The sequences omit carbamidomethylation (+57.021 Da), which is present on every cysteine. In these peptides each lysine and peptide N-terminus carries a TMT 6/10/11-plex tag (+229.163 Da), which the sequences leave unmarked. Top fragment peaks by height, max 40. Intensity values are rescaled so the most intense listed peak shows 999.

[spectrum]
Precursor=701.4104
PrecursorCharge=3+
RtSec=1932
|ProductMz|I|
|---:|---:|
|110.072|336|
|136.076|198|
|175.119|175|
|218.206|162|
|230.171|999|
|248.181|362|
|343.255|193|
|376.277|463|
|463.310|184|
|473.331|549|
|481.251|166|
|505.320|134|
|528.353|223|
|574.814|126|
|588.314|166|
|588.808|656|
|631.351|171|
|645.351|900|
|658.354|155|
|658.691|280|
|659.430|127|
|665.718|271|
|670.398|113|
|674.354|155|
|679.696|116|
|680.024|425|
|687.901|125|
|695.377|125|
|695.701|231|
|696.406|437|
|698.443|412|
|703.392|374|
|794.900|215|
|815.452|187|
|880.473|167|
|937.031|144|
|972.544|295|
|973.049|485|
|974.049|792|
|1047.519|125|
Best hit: LGCCVVEKPQPK
Confidence: 0.90
Modified residues: only the fixed ones
Elemental formula: C84[13C]12H163N20[15N]3O24S2
Precursor error: +4.6 ppm
Intensity explained: 26%
Protein's organism: Rattus norvegicus
Order not shown by the fragments: G2-E7, P9-Q10
Assignments:
* 230.171 = cleaved tag
* 343.255 = b1
* 376.277 = y1
* 473.331 = y2
* 528.353 = y5++
* 698.443 = y4
* 815.452 = b10++
* 1047.519 = b7

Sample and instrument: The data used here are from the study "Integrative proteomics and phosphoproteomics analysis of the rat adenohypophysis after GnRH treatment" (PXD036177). Source species: Rattus norvegicus. The sample: material: adenohypophysis; multiplexed conditions: negative control and GnRH (gonadorelin) treated. The enzyme used for digestion was trypsin. Fragmentation by HCD; spectra measured on Q Exactive HF.